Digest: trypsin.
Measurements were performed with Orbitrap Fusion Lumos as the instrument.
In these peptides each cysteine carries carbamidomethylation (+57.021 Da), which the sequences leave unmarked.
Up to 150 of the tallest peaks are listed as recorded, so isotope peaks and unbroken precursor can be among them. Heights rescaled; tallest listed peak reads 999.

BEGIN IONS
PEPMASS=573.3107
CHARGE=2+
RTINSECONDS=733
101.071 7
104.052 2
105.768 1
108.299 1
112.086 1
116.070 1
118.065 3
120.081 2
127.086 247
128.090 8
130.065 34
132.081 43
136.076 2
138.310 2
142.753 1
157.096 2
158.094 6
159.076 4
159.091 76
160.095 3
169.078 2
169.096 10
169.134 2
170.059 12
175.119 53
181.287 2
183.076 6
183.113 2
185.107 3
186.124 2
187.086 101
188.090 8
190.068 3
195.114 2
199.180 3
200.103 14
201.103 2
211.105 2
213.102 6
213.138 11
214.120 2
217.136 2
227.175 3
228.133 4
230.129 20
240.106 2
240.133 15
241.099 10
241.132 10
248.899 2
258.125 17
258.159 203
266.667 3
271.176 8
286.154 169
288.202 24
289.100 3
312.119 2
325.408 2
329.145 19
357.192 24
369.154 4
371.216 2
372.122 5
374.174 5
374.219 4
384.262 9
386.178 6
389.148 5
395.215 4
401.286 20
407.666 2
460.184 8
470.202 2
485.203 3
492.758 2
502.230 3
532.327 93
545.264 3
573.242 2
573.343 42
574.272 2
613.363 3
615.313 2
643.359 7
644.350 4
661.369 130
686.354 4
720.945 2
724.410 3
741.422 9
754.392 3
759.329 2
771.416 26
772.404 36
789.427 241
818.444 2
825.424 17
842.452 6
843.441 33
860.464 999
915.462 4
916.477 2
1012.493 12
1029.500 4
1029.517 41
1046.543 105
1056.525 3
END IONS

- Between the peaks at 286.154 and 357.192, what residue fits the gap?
  Gap 71.038: alanine (A), residue mass 71.037.

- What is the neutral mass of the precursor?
  1144.607 Da, which is the difference m/z − 1.00728 multiplied by 2.

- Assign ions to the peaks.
  175.12 (y1); 288.20 (y2); 401.29 (y3); 532.33 (y4); 266.67 (y4²⁺); 661.37 (y5); 789.43 (y6); 395.22 (y6²⁺); 860.46 (y7); 1046.54 (y8); 286.15 (b2); 357.19 (b3); 158.09 (y1-NH3); 271.18 (y2-NH3); 384.26 (y3-NH3); 643.36 (y5-H2O); 771.42 (y6-H2O); 772.40 (y6-NH3); 842.45 (y7-H2O); 843.44 (y7-NH3); 1029.52 (y8-NH3); 258.16 (a2); 199.18 (LL-CO internal); 200.10 (AQ internal); 227.18 (LL internal); 230.13 (WA-CO internal); 258.13 (WA internal); 329.15 (AQE internal); 374.17 (EML internal); 389.15 (QEM internal); 460.18 (AQEM internal); 502.23 (QEML internal); 101.07 (imm. Q); 104.05 (imm. M); 112.09 (imm. R-NH3); 159.09 (imm. W); 160.10 (imm. W 13C)

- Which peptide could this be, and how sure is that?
  VWAQEMLLR
Reliability: high

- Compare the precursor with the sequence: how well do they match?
  Compared with the calculated m/z (573.3104), the error amounts to +0.5 ppm.

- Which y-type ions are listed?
  y1, y2, y3, y4, y5, y6, y7 and y8.

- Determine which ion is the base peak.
  m/z 860.464 is labelled y7, which refers to the last 7 residues (AQEMLLR), charge 1+.